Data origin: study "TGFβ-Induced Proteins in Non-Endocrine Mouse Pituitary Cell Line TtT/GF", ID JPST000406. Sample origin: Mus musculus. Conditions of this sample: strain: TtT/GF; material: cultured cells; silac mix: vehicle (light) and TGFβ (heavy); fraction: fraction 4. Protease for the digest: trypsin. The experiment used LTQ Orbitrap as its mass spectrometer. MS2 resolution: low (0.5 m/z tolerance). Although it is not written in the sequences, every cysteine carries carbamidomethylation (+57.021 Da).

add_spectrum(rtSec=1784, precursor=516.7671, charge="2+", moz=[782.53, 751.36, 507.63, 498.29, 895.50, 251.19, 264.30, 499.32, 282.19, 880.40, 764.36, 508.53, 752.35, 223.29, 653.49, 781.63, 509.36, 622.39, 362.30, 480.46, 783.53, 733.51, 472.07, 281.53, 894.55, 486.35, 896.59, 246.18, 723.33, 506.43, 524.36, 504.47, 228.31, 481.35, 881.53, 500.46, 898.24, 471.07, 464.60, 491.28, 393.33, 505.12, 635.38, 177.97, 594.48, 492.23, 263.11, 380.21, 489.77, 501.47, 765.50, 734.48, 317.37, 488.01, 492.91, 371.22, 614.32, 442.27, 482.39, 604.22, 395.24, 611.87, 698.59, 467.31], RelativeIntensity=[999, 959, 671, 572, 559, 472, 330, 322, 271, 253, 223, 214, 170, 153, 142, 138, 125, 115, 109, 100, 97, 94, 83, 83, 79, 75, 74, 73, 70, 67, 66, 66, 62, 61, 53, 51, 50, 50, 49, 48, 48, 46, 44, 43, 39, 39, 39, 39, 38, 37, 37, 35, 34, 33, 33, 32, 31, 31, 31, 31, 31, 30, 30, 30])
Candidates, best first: {"HLEELEEK(+6.02)": 0.99}
PTMs: a heavy SILAC label on K8 | Precursor mass error: -3.3 ppm | Explained intensity: 63% | Bonds covered: 7 of 7 | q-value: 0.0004 | Stretches of unproven order: none
Fragment ions: 282.19 -> y2+ | 524.36 -> y4+ | 653.49 -> y5+ | 782.53 -> y6+ | 895.50 -> y7+ | 251.19 -> b2+ | 380.21 -> b3+ | 622.39 -> b5+ | 751.36 -> b6+ | 880.40 -> b7+ | 393.33 -> y3-H2O+ | 635.38 -> y5-H2O+ | 764.36 -> y6-H2O+ | 362.30 -> b3-H2O+ | 491.28 -> b4-H2O+ | 733.51 -> b6-H2O+ | 223.29 -> a2+ | 507.63 -> precursor-H2O++ | 734.48 -> b6-H2O+ 13C | 752.35 -> b6+ 13C | 765.50 -> y6-H2O+ 13C | 783.53 -> y6+ 13C | 881.53 -> b7+ 13C | 896.59 -> y7+ 13C